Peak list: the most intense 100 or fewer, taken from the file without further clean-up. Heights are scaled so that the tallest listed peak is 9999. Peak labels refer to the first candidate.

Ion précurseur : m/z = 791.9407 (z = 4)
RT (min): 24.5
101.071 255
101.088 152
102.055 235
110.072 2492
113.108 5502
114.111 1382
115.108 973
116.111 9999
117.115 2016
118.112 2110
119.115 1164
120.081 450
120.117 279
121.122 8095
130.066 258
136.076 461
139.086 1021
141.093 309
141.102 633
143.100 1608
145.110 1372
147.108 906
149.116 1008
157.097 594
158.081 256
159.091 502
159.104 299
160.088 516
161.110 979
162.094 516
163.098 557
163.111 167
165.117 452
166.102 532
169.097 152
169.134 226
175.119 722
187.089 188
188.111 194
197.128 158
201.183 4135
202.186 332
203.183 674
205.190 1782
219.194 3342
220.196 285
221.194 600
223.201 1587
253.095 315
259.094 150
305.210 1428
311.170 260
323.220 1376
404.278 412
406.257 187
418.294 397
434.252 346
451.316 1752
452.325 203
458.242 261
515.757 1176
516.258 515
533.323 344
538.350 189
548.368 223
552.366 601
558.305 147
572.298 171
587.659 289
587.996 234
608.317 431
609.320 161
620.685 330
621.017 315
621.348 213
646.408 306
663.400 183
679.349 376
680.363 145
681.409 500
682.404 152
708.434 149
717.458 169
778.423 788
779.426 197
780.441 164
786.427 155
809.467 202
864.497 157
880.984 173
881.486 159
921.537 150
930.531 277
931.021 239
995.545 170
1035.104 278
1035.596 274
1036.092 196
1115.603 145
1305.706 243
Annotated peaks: 451.32 y1; 552.37 y2; 681.41 y3; 809.47 y4; 995.55 y5; 1305.71 y8; 406.26 b1; 608.32 b3; 679.35 b4; 778.42 b5; 458.24 b6 2+; 515.76 b7 2+; 572.30 b8 2+; 880.98 b11 2+; 587.66 b11 3+; 930.53 b12 2+; 620.69 b12 3+; 663.40 y3-H2O; 311.17 internal-PVN; 717.46 internal-GQK(+304.21)V; 101.07 imm Q; 102.06 imm E; 110.07 imm H; 159.09 imm W; 305.21 whole tag; 113.11 reporter; 114.11 reporter; 115.11 reporter; 116.11 reporter; 117.12 reporter; 118.11 reporter; 119.12 reporter; 120.12 reporter; 121.12 reporter; 516.26 b7 2+ iso1; 588.00 b11 3+ iso1; 609.32 b3 iso1; 621.02 b12 3+ iso1; 621.35 b12 3+ iso2; 779.43 b5 iso1; 881.49 b11 2+ iso1
ID: (+304.21)-TSDAVHDIGQK(+304.21)VPVNWQETK(+304.21) [99%]
Modified residues: an iTRAQ 8-plex tag on the N-terminus, an iTRAQ 8-plex tag on K11 and an iTRAQ 8-plex tag on K20
Monoisotopic mass: 3163.7394 Da
Precursor error: -1.8 ppm
Matched intensity: 58%
Bonds covered: 14 of 19
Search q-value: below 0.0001
Protein match: Apolipoprotein A-I-1-like (A0A3Q1F658)
Location: 144-163
Residues the ladder does not order: S2-D3, G9-K11, P13-N15

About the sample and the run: Derived from Acanthochromis polyacanthus. Recorded for this sample: material: whole brain; time: juvenile, 5 weeks old; extract: protein, tryptic peptides, SCX fractionated; mixed channels: control and elevated CO2 (short-term, long-term, inter-generational) for sensitive and tolerant parental phenotypes. Protein digestion was performed with trypsin. Note that the instrument was Q Exactive HF.